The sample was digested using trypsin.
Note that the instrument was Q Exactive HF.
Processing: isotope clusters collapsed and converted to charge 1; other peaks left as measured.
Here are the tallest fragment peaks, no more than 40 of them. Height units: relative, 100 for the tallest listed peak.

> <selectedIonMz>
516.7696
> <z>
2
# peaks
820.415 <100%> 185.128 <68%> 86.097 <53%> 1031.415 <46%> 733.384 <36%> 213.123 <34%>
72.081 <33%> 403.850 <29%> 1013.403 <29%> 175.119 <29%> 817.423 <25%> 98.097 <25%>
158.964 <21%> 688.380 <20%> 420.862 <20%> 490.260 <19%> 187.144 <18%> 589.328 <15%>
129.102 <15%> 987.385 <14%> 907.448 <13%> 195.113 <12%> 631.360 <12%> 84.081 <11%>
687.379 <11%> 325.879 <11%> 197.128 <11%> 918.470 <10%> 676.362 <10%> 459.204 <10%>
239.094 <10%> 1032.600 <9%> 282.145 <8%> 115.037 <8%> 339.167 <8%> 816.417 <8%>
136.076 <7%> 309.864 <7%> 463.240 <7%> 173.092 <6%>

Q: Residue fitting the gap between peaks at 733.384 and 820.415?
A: They sit 87.031 apart, and that matches serine (S) (residue mass 87.032).

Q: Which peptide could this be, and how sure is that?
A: (+26)-VSSGSVTVDR (0.85)

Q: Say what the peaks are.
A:
ion	m/z
y1 +R	175.119
y4 +TVD	490.260
y5 +V	589.328
y6 +S	676.362
y7 +G	733.384
y8 +S	820.415
y9 +S	907.448
b2 +(+26)-VS	213.123
b2-18	195.113
b3-18	282.145
b4-18	339.167
a1	98.097
a2	185.128
V immonium	72.081